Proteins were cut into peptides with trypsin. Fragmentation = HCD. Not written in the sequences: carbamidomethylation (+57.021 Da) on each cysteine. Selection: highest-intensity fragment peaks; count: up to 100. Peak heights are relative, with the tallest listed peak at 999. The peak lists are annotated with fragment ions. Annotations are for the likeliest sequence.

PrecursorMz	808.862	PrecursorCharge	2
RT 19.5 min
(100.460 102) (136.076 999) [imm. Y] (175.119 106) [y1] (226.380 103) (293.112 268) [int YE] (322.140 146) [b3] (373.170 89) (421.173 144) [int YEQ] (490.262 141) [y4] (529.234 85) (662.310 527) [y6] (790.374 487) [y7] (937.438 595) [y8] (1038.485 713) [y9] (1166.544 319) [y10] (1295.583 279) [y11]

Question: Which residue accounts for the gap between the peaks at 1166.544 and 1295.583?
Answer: The interval measures 129.039 and matches glutamate (E), residue mass 129.043.

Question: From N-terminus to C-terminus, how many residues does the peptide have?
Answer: A total of 14 residues.

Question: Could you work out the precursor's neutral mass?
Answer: Using (m/z − 1.00728) × 2, the mass is 1615.709 Da.

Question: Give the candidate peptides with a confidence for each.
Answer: SAYEQTFQGDESVR
Confidence: almost certain
Competing matches: none

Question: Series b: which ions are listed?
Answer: b3.